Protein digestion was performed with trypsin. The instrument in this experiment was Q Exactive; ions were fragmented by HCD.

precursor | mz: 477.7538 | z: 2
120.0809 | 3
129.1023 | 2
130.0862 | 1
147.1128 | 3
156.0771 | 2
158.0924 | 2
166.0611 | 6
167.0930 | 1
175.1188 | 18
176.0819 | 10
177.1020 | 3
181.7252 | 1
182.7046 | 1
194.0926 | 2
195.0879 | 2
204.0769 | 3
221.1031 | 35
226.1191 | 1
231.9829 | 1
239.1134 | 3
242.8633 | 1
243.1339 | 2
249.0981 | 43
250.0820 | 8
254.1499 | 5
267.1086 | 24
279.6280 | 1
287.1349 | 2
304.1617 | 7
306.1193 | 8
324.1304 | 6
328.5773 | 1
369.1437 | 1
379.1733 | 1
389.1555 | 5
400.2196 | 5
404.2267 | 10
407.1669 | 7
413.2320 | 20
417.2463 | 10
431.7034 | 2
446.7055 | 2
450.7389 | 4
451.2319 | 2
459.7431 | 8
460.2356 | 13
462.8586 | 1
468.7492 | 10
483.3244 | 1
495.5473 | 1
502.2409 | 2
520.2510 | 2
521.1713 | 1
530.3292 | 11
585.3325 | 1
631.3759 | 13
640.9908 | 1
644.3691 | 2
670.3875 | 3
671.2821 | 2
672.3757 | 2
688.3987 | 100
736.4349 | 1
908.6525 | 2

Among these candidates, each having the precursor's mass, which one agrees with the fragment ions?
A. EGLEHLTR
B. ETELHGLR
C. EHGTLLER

C fits best. Matches (b and y ions) = 2 for A, 2 for B and 9 for C.

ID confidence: confident, 99%
Peak annotations:
* 158.0924 = y1-NH3
* 167.0930 = HG-CO internal
* 175.1188 = y1
* 195.0879 = HG internal
* 239.1134 = a2
* 243.1339 = LE internal
* 249.0981 = b2-H2O
* 267.1086 = b2
* 287.1349 = y2-NH3
* 304.1617 = y2
* 306.1193 = b3-H2O
* 324.1304 = b3
* 400.2196 = y3-NH3
* 404.2267 = y7-H2O++
* 407.1669 = b4-H2O
* 413.2320 = y7++
* 417.2463 = y3
* 468.7492 = parent-H2O++
* 520.2510 = b5-H2O
* 530.3292 = y4
* 631.3759 = y5
* 670.3875 = y6-H2O
* 688.3987 = y6